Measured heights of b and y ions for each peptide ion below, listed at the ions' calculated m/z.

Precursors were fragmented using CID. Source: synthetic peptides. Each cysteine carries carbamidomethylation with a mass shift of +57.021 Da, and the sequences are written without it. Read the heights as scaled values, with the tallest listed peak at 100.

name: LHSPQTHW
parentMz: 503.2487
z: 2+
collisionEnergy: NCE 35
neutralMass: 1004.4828
mz: [205.097, 251.150, 338.182, 342.156, 378.177, 401.204, 435.235, 443.204, 446.707, 571.262, 664.341, 668.315, 755.347, 801.400]
intensity: [14, 80, 24, 4, 6, 28, 4, 4, 22, 2, 2, 48, 100, 16]
ion: ["y1", "b2", "b3", "y2", "y6++", "b7++", "b4", "y3", "y7++", "y4", "b6", "y5", "y6", "b7"]

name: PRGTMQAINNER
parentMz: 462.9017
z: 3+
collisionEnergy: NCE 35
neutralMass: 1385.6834
mz: [175.119, 266.627, 272.139, 304.162, 323.169, 336.168, 358.688, 371.687, 412.230, 418.204, 422.717, 428.229, 485.250, 532.247, 538.761, 542.272, 543.271, 567.272, 606.793, 645.331, 671.329, 716.369, 742.366, 844.427, 855.451]
intensity: [2, 5, 2, 5, 21, 26, 11, 60, 3, 14, 7, 38, 9, 100, 1, 5, 15, 1, 4, 35, 9, 25, 34, 1, 2]
ion: ["y1", "y4++", "b5++", "y2", "y5++", "b6++", "y6++", "b7++", "b4", "y3", "y7++", "b8++", "b9++", "y4", "y9++", "b10++", "b5", "y10++", "b11++", "y5", "b6", "y6", "b7", "y7", "b8"]

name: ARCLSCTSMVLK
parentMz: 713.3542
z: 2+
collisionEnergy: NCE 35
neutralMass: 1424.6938
mz: [228.146, 260.197, 359.265, 374.665, 388.176, 425.189, 463.228, 468.705, 490.306, 501.260, 519.770, 534.225, 577.338, 583.759, 588.292, 599.785, 640.301, 678.385, 748.323, 838.416, 849.371, 925.448, 936.403, 1038.532, 1067.443, 1166.511, 1198.563, 1279.596]
intensity: [3, 23, 13, 3, 6, 4, 3, 9, 7, 10, 3, 13, 8, 11, 14, 9, 11, 14, 8, 7, 9, 13, 21, 11, 53, 100, 11, 62]
ion: ["b2", "y2", "y3", "b6++", "b3", "b7++", "y8++", "b8++", "y4", "b4", "y9++", "b9++", "y5", "b10++", "b5", "y10++", "b11++", "y6", "b6", "y7", "b7", "y8", "b8", "y9", "b9", "b10", "y10", "b11"]

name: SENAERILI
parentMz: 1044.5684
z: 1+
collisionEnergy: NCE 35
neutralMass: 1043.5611
mz: [331.125, 402.162, 514.371, 531.205, 643.414, 687.306, 714.451, 800.390, 828.494, 913.474, 957.536]
intensity: [2, 5, 38, 5, 5, 48, 8, 15, 100, 34, 1]
ion: ["b3", "b4", "y4", "b5", "y5", "b6", "y6", "b7", "y7", "b8", "y8"]

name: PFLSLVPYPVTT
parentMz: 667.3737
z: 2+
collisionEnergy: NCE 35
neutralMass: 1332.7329
mz: [221.113, 358.213, 417.234, 445.245, 558.329, 580.298, 657.397, 677.350, 754.450, 776.419, 917.513, 976.535, 1113.634, 1214.682]
intensity: [3, 3, 32, 1, 23, 3, 88, 100, 3, 19, 27, 2, 15, 3]
ion: ["y2", "b3", "y4", "b4", "b5", "y5", "b6", "y6", "b7", "y7", "b8", "y9", "b10", "b11"]

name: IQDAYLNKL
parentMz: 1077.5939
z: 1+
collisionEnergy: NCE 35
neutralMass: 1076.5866
mz: [357.177, 374.240, 428.214, 487.324, 591.277, 650.387, 704.361, 721.424, 818.404, 836.451, 946.499, 964.510]
intensity: [22, 20, 12, 47, 46, 41, 59, 100, 47, 61, 75, 26]
ion: ["b3", "y3", "b4", "y4", "b5", "y5", "b6", "y6", "b7", "y7", "b8", "y8"]

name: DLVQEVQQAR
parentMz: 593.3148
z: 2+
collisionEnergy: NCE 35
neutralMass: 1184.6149
mz: [175.119, 229.118, 246.156, 301.174, 328.187, 374.215, 429.725, 456.245, 479.259, 502.273, 535.801, 585.288, 601.342, 684.356, 730.384, 812.415, 858.443, 940.473, 957.511, 1011.511]
intensity: [11, 32, 19, 2, 31, 39, 28, 15, 84, 83, 36, 91, 50, 54, 69, 18, 100, 23, 12, 32]
ion: ["y1", "b2", "y2", "y5++", "b3", "y3", "y7++", "b4", "y8++", "y4", "y9++", "b5", "y5", "b6", "y6", "b7", "y7", "b8", "y8", "b9"]

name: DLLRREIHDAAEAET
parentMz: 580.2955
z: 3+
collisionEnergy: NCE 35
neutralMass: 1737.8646
mz: [249.108, 392.227, 449.188, 498.303, 517.299, 574.812, 610.331, 645.849, 710.371, 745.889, 810.410]
intensity: [1, 1, 1, 29, 4, 11, 4, 6, 33, 100, 91]
ion: ["y2", "b6++", "y4", "b4", "b8++", "b9++", "b10++", "b11++", "b12++", "b13++", "b14++"]

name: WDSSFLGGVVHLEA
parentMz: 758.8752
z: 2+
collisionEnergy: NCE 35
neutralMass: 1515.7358
mz: [302.114, 332.182, 389.146, 391.214, 447.756, 469.241, 476.178, 564.806, 568.309, 593.288, 608.322, 623.246, 649.830, 665.836, 667.377, 714.351, 724.399, 736.330, 781.420, 793.352, 850.373, 894.504, 949.441, 1041.573, 1048.510, 1128.605, 1185.569, 1215.637, 1298.653, 1330.664]
intensity: [9, 5, 6, 2, 1, 18, 2, 6, 24, 9, 5, 14, 11, 6, 11, 100, 32, 56, 83, 8, 6, 53, 14, 18, 13, 10, 11, 25, 12, 6]
ion: ["b2", "y3", "b3", "y8++", "y9++", "y4", "b4", "y11++", "y5", "b11++", "y12++", "b5", "b12++", "y13++", "y6", "b13++", "y7", "b6", "y8", "b7", "b8", "y9", "b9", "y10", "b10", "y11", "b11", "y12", "b12", "y13"]

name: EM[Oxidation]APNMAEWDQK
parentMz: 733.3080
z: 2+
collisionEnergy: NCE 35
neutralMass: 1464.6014
mz: [275.171, 277.085, 348.122, 390.198, 559.750, 576.278, 595.269, 668.787, 690.259, 705.320, 761.296, 776.357, 890.338, 907.398, 1021.441, 1076.418, 1118.494, 1189.531, 1191.445, 1319.503]
intensity: [11, 5, 7, 23, 100, 67, 23, 2, 6, 66, 5, 73, 9, 17, 6, 7, 60, 23, 12, 3]
ion: ["y2", "b2", "b3", "y3", "y9++", "y4", "y10++", "y11++", "b6", "y5", "b7", "y6", "b8", "y7", "y8", "b9", "y9", "y10", "b10", "b11"]

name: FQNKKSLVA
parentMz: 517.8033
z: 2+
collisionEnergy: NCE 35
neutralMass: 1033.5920
mz: [189.123, 259.171, 259.640, 276.134, 380.240, 389.239, 390.177, 423.745, 444.269, 473.279, 645.429, 646.367, 733.399, 759.472, 846.483, 887.531]
intensity: [8, 13, 2, 37, 3, 2, 7, 10, 10, 100, 4, 7, 3, 32, 12, 3]
ion: ["y2", "y5++", "b4++", "b2", "y7++", "y4", "b3", "b7++", "y8++", "b8++", "y6", "b5", "b6", "y7", "b7", "y8"]

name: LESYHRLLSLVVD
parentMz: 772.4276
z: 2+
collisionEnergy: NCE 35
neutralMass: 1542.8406
mz: [493.229, 506.782, 526.317, 532.298, 550.298, 606.840, 630.288, 645.382, 651.364, 656.375, 705.909, 715.886, 758.466, 786.389, 899.473, 914.567, 1012.557, 1051.626, 1099.589, 1212.674, 1311.742]
intensity: [1, 3, 4, 2, 8, 37, 3, 1, 4, 100, 60, 4, 3, 2, 4, 4, 14, 2, 2, 7, 4]
ion: ["b4", "b8++", "y9++", "y5", "b9++", "b10++", "b5", "y6", "y11++", "b11++", "b12++", "y12++", "y7", "b6", "b7", "y8", "b8", "y9", "b9", "b10", "b11"]

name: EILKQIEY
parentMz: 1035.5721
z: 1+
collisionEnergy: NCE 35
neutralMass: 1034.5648
mz: [356.218, 484.313, 552.266, 612.372, 680.361, 725.456, 793.445, 854.498, 906.529]
intensity: [7, 19, 9, 72, 42, 91, 40, 100, 7]
ion: ["b3", "b4", "y4", "b5", "y5", "b6", "y6", "b7", "y7"]